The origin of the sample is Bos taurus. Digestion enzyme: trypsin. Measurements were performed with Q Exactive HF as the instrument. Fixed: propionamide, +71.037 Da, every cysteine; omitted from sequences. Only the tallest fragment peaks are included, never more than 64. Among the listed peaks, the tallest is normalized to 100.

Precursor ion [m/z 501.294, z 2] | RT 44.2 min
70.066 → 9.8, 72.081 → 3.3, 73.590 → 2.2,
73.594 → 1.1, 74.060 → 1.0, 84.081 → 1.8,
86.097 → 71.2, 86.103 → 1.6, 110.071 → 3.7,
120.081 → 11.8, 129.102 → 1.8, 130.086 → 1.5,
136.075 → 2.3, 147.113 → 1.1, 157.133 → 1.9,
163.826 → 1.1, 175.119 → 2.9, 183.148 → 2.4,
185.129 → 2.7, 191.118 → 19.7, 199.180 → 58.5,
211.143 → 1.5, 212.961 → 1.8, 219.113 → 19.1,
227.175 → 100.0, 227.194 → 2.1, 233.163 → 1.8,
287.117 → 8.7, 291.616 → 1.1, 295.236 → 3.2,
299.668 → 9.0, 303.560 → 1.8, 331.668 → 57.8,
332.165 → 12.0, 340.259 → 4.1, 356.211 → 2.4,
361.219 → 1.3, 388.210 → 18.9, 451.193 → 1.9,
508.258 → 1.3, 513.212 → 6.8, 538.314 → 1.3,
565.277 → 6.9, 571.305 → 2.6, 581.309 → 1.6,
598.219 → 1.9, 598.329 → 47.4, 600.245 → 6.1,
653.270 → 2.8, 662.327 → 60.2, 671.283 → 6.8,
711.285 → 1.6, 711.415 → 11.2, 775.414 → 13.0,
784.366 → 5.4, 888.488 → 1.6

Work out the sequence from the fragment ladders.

Precursor: m/z 501.294; charge: 2+; neutral mass: 1000.573 Da.

y ladder from the C-terminus, baseline water + proton = 19.018:
y1 175.119: +156.101 = R
y3 361.219: +186.100 = perhaps S + V (order unknown)
y4 508.258: +147.039 = M(+15.99)
y5 565.277: +57.019 = G
y6 662.327: +97.050 = P
y7 775.414: +113.087 = L/I
y8 888.488: +113.074 = L/I
Last y -> MH+ (whole peptide): 113.09 = L/I

b series read N-terminus first; origin at a proton (1.007):
b2 227.175: +226.168 = perhaps L/I + L/I
b3 340.259: +113.084 = L/I

Result: LLLPGM[+15.9949][gap 186.100]R, incomplete where a mass is shown. Read L as L or I.

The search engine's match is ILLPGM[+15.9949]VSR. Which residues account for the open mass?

186.100: VS, 186.100 by calculation
The peptide's calculated mass is 1000.574 Da.

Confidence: 99%
Annotation: 70.066 -> imm. P | 72.081 -> imm. V | 86.097 -> imm. L/I | 175.119 -> y1 | 183.148 -> internal-LP-CO | 199.180 -> a2 | 211.143 -> internal-LP | 227.175 -> b2 | 299.668 -> y6-CH4SO²⁺ | 331.668 -> y6²⁺ | 340.259 -> b3 | 356.211 -> y7-CH4SO²⁺ | 361.219 -> y3 | 388.210 -> y7²⁺ | 508.258 -> y4 | 565.277 -> y5 | 598.329 -> y6-CH4SO | 662.327 -> y6 | 711.415 -> y7-CH4SO | 775.414 -> y7 | 888.488 -> y8